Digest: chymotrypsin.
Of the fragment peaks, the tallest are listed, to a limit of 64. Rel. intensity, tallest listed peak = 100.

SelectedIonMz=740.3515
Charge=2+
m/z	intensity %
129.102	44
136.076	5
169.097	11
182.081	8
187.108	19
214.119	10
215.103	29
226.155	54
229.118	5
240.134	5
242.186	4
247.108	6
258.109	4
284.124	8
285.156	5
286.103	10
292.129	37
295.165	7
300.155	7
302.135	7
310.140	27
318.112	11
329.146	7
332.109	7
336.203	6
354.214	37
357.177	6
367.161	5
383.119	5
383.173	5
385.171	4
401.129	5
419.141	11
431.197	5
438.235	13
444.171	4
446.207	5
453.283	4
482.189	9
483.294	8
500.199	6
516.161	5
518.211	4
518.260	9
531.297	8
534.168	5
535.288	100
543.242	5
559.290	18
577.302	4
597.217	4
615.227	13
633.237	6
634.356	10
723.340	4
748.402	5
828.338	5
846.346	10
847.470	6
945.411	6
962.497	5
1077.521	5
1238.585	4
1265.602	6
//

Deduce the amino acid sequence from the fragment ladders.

Neutral mass 1478.688 Da (precursor m/z 740.3515, 2+).

y ladder, starting at 19.018 for water plus a proton, read from the C-terminus:
y1 182.081: +163.063 = Y
y2 310.140: +128.059 = Q
y3 438.235: +128.095 = K
y4 535.288: +97.053 = P
y5 634.356: +99.068 = V
y6 748.402: +114.046 = N
y7 847.470: +99.068 = V
y8 962.497: +115.027 = D
y9 1077.521: +115.024 = D
y11 1265.602: +188.081 = a gap (could be G + M, or S + T, in either order)
From the final y ion to the full peptide (MH+): 214.09 = a gap (could be D + V, in either order)

b ions in order from the N-terminus, measured from a proton (1.007):
b2 215.103: +214.096 = a gap (could be D + V, in either order)
b3 302.135: +87.032 = S
b5 518.211: +216.076 = a gap (could be D + T, or E + S, in either order)
b6 633.237: +115.026 = D
b8 846.346: +213.109 = a gap (could be G + R, or N + V, in either order)
b9 945.411: +99.065 = V

Joining the ladders at b 302.135 and y 1077.521: 101.05 = T

That gives <214.096>STDDVNVPKQY; these steps do not settle the rest.

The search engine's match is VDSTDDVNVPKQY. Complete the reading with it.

Gap 214.096 -> VD (214.095)
Calculated mass 1478.689 Da; observed 1478.688 Da.

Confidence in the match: 99%
Assigned peaks: imm. Y (136.076), y1+ (182.081), a2+ (187.108), int. VN (214.119), b2+ (215.103), int. PK (226.155), b3-H2O+ (284.124), y2-H2O+ (292.129), b3+ (302.135), y2+ (310.140), int. DVN (329.146), int. TDD (332.109), int. PKQ (354.214), b4-H2O+ (385.171), int. DSTD (419.141), y3+ (438.235), int. DDVN (444.171), int. VPKQ (453.283), b5-H2O+ (500.199), b5+ (518.211), y4-NH3+ (518.260), y4+ (535.288), b6-H2O+ (615.227), b6+ (633.237), y5+ (634.356), y6+ (748.402), b8-H2O+ (828.338), b8+ (846.346), y7+ (847.470), b9+ (945.411), y8+ (962.497), y9+ (1077.521), y11+ (1265.602)